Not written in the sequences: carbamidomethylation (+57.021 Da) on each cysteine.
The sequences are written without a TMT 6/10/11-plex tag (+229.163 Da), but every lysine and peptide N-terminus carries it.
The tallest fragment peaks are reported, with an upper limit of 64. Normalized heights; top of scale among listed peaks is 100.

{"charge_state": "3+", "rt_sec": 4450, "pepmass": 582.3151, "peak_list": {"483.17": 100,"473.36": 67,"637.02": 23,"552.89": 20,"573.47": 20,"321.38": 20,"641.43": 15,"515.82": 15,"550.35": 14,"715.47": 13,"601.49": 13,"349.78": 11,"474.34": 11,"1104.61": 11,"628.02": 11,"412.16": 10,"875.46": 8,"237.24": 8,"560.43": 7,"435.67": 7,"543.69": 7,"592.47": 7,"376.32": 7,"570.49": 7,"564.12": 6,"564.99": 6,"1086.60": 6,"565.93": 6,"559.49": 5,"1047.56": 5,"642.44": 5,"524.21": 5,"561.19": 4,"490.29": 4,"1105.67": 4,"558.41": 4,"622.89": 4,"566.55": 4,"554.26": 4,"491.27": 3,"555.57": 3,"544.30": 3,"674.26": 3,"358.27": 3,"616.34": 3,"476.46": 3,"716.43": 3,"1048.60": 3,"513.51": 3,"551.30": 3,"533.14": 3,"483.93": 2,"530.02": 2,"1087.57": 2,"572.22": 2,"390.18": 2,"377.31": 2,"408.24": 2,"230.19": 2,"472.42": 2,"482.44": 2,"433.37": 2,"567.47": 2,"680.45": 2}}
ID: VGTEVCN(deam)GGPAPK
Confidence in the match: fairly high
Mods: deamidation on N7 | Molecular formula: C69[13C]8H127N17[15N]2O24S | Intensity explained: 49% | Cleavages seen: 8 of 12 | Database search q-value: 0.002 | Protein's organism: Mus musculus
Annotated peaks: y2++ = 237.24, y4++ = 321.38, y5++ = 349.78, y1 = 376.32, y1 isotope = 377.31, y2 = 473.36, y2 isotope = 474.34, y8++ = 515.82, b9++ = 552.89, b10++ = 601.49, b4 = 616.34, b11-H2O++ = 628.02, b11++ = 637.02, y4 = 641.43, y4 isotope = 642.44, y5-H2O = 680.45, b5 = 715.47, b5 isotope = 716.43, b6 = 875.46, b8 = 1047.56, b8 isotope = 1048.60, b9 = 1104.61, b9 isotope = 1105.67

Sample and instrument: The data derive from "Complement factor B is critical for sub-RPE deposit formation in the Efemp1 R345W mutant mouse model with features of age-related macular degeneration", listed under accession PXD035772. Organism: Mus musculus. Digestion enzyme: trypsin. Spectra were recorded on Orbitrap Fusion Lumos using CID fragmentation. MS2 resolution: low (0.5 m/z tolerance).